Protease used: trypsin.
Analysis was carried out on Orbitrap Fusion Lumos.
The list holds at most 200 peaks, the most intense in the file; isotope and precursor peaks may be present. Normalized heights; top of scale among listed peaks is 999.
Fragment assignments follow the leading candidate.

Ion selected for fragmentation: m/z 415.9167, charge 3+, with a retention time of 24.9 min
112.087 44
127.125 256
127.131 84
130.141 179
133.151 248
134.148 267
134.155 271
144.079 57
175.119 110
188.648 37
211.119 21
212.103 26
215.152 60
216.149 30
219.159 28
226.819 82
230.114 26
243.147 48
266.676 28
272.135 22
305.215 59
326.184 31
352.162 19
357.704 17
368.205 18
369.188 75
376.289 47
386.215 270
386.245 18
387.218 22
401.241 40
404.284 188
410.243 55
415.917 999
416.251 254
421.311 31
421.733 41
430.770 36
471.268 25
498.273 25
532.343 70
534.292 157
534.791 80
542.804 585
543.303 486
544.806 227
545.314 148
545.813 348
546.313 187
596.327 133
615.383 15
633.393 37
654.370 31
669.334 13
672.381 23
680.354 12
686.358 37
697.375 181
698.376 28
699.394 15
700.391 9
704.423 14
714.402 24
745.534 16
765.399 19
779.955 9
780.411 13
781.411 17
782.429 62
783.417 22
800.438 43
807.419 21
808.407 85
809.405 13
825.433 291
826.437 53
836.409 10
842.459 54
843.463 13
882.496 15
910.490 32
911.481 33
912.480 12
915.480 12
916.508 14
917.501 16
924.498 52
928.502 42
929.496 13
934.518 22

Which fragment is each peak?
[(415.92, "precursor+++"), (825.43, "y7-NH3"), (134.16, "tag reporter"), (386.22, "y3"), (134.15, "tag reporter"), (127.13, "tag reporter"), (416.25, "precursor+++ iso1"), (133.15, "tag reporter"), (404.28, "b1"), (697.38, "y6-NH3"), (130.14, "tag reporter"), (596.33, "y5-NH3"), (175.12, "y1"), (127.13, "tag reporter"), (369.19, "y3-NH3"), (532.34, "b2"), (305.22, "cleaved tag"), (410.24, "precursor-NH3+++"), (842.46, "y7"), (826.44, "y7-NH3 iso1"), (376.29, "a1"), (112.09, "immonium R-NH3"), (421.73, "y7++"), (633.39, "b3"), (430.77, "b5++"), (698.38, "y6-NH3 iso1"), (714.40, "y6"), (272.14, "y2-NH3"), (387.22, "y3 iso1"), (368.21, "y3-H2O"), (357.70, "y6++"), (615.38, "b3-H2O"), (704.42, "b4"), (843.46, "y7 iso1")]

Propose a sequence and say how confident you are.
[+304.2071]-VQTARPNR (99%)

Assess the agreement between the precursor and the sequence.
The calculated value is m/z 415.9164, and the resulting error is +0.7 ppm.

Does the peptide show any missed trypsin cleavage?
Count: 0.